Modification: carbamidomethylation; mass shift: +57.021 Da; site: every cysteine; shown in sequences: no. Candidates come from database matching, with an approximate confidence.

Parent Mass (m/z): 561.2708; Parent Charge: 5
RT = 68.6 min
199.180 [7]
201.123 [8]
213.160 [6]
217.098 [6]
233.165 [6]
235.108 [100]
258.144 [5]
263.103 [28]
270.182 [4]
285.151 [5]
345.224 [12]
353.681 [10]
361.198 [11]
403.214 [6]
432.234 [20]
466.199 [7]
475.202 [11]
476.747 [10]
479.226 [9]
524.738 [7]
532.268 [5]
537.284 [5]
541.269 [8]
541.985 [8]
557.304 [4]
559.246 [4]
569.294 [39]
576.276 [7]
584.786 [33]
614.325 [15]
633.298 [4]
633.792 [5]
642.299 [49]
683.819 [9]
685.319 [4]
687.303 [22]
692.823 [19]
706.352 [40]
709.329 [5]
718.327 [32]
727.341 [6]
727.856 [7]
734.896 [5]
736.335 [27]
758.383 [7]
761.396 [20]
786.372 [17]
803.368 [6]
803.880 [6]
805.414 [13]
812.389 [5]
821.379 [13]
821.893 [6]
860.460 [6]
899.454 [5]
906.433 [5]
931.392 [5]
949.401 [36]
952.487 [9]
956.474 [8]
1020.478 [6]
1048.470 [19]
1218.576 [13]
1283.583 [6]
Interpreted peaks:
361.20  y_2+ +WR
432.23  y_3+ +A
569.29  y_4+ +H
285.15  y_4++
706.35  y_5+ +H
353.68  y_5++
805.41  y_6+ +V
403.21  y_6++
952.49  y_7+ +F
476.75  y_7++
541.27  y_8++ +E
584.79  y_9++ +S
1283.58  y_10+ +D
642.30  y_10++
692.82  y_11++ +T
736.34  y_12++ +S
263.10  b_2+ +DF
949.40  b_8+
475.20  b_8++
1048.47  b_9+ +V
524.74  b_9++
1218.58  b_11+ +LG
532.27  y_8-H2O++
576.28  y_9-NH3++
633.30  y_10-H2O++
633.79  y_10-NH3++
683.82  y_11-H2O++
727.34  y_12-H2O++
812.39  y_14-H2O++
931.39  b_8-H2O+
466.20  b_8-H2O++
235.11  a_2+
1020.48  a_9+
201.12  internal-LS
213.16  internal-VL
258.14  internal-GLS
270.18  internal-VLG
First choice: DFTDRDAQVLGLSTDSEFVHHAWR
Chance of being right: 0.99
Lower-ranked matches: none
Chemical formula: C123H180N36O40; Precursor mass error: +0.7 ppm; Backbone bonds with an ion: 15 of 23; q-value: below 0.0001; Organism: Myxococcus xanthus; Order taken from the database: D1-F2, T3-Q8, L10-G11, W23-R24

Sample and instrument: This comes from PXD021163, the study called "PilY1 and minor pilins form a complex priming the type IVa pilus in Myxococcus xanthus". The sample is from Myxococcus xanthus DK 1622. The sample: strain: DK1622 derivative. Digestion protease: trypsin. The mass spectrometer was Q Exactive.